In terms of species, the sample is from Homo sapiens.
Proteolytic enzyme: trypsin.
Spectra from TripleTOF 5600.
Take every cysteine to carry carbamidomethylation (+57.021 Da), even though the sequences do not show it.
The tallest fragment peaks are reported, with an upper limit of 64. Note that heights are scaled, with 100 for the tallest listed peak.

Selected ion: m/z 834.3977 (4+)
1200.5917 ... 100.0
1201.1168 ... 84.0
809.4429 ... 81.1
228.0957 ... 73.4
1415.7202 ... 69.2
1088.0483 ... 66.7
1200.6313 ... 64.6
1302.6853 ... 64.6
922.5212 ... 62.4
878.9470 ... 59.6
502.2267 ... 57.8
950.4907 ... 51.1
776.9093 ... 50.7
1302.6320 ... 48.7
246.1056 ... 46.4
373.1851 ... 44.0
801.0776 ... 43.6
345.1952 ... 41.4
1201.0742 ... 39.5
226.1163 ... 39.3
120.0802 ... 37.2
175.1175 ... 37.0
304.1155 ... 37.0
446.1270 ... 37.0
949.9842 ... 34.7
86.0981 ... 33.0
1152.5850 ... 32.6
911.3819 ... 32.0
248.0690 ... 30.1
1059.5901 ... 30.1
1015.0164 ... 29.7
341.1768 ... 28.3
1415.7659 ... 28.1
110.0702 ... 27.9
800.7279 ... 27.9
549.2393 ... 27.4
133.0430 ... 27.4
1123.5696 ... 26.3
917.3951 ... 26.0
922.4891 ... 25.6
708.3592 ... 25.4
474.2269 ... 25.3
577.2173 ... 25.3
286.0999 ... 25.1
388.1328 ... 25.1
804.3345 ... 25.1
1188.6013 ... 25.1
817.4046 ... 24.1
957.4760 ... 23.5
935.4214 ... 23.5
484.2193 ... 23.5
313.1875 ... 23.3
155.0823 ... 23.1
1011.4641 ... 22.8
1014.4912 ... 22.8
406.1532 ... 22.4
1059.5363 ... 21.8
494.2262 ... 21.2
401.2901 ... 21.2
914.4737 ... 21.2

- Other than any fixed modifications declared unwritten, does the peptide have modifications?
  The answer is no.

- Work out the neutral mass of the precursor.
  Multiplying (m/z − 1.00728) by 4 gives a neutral mass of 3333.562 Da.

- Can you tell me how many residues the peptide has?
  30 residues long.

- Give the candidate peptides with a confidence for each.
  #1 SGTICSSELPGAFEAAGFHLNEHLYNMIIR - 99%

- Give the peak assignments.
  86.0981 immonium L/I; 110.0702 immonium H; 120.0802 immonium F; 133.0430 immonium C(cam); 155.0823 internal-PG; 175.1175 y1; 228.0957 b3-H2O; 246.1056 b3; 248.0690 internal-CS; 304.1155 internal-SSE; 341.1768 b4-H2O; 401.2901 y3; 776.9093 y12++; 800.7279 y21+++; 804.3345 b8-H2O; 809.4429 y6; 878.9470 y14++; 914.4737 y15++; 917.3951 b9-H2O; 922.5212 y7; 935.4214 b9; 949.9842 y16++; 950.4907 y16++ iso1; 1014.4912 y17++; 1059.5901 y8; 1088.0483 y18++; 1123.5696 y19++; 1188.6013 y9; 1200.5917 y21++; 1302.6853 y10; 1415.7659 y11

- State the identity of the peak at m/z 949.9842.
  mz=949.9842; ion=y16++; description=the last 16 residues (AAGFHLNEHLYNMIIR), charge 2+

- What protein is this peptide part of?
  Calpain small subunit 1 (CAPNS1, P04632), residues 186 to 215.

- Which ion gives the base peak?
  m/z 1200.5917 represents y21++, namely the last 21 residues (PGAFEAAGFHLNEHLYNMIIR), charge 2+.

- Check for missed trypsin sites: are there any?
  Missed cleavages: none.